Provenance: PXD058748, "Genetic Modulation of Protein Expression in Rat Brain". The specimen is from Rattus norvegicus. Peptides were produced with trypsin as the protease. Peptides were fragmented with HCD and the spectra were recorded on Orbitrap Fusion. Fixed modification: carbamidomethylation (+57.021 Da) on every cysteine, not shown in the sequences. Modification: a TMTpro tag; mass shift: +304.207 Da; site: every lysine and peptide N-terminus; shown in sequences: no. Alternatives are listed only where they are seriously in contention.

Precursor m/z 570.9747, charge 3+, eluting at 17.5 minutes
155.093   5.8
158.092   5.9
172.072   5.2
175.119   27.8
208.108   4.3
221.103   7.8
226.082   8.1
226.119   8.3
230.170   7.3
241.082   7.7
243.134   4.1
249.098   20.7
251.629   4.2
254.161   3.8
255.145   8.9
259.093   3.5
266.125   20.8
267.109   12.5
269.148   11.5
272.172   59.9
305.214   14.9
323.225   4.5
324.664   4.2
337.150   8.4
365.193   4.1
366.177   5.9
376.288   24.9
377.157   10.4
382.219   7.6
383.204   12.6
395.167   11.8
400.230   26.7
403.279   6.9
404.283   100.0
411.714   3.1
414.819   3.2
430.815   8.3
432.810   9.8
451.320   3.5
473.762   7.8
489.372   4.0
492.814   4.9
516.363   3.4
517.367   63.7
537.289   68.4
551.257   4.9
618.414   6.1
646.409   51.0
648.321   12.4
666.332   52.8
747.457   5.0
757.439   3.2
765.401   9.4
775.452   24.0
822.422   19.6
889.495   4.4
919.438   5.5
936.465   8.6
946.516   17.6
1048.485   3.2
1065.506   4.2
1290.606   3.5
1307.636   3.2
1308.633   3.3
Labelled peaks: 404.283: b1+, 537.289: y4+, 517.367: b2+, 272.172: y2+, 666.332: y5+, 646.409: b3+, 175.119: y1+, 400.230: y3+, 376.288: a1+, 775.452: b4+, 266.125: internal HQ, 249.098: internal EH-H2O, 822.422: y7+, 946.516: b6+, 305.214: cleaved tag, 383.204: y6++, 267.109: internal EH, 648.321: y5-H2O+, 395.167: internal EHQ, 269.148: y4++, 377.157: internal EHQ-H2O, 765.401: y6+, 255.145: y2-NH3+, 936.465: y8+, 226.119: internal QP, 241.082: internal EE-H2O, 382.219: y3-H2O+, 618.414: a3+, 158.092: y1-NH3+, 366.177: internal VEH, 919.438: y8-NH3+, 172.072: internal NG, 747.457: a4+, 889.495: b5+, 324.664: y5-H2O++, 1065.506: y9+, 243.134: internal LE, 489.372: a2+, 254.161: y2-H2O+, 259.093: internal EE, 1290.606: y11-NH3+, 1308.633: y11+ isotope, 1048.485: y9-NH3+, 1307.636: y11+, 757.439: b4-H2O+, 411.714: y7++
What it could be:
* VLEENGVEHQPR (99%)
Modified residues: only the fixed ones; Chemical formula: C67[13C]7H120N20[15N]2O24; Precursor error: +0.1 ppm; Explained intensity: 88%; Bonds covered: 11 of 11; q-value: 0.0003; Protein match: Oxysterol-binding protein (Osbpl3, D3ZHZ3); Position in protein: 841-852; Species: Rattus norvegicus; Observed mass: 1709.902 Da